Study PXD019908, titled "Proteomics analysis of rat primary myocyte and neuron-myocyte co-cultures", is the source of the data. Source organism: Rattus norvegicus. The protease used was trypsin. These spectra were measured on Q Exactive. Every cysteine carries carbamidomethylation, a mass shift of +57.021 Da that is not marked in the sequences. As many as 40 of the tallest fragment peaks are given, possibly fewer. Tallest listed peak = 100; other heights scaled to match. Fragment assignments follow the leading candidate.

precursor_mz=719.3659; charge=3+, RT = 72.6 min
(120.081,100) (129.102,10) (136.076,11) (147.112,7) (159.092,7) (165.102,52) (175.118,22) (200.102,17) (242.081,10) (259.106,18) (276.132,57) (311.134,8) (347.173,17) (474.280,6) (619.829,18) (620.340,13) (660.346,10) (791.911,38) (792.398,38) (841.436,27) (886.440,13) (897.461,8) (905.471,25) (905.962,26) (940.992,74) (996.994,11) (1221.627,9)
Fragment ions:
y1 175.118
y3 474.280
y5 660.346
y7 886.440
y10^2+ 619.829
y13^2+ 791.911
y14^2+ 841.436
y15^2+ 905.471
y16^2+ 940.992
b2 276.132
b3 347.173
y10-NH3 1221.627
b2-NH3 259.106
internal-QA 200.102
F immonium 120.081
W immonium 159.092
ID: FQAQVSQEPVRPEGELWR
Match confidence: 0.99
Formula: C96H146N28O29 | Monoisotopic mass: 2155.0811 Da | Error: -2.4 ppm | Explained intensity: 70% | Bonds covered: 9 of 17 | Observed mass: 2155.076 Da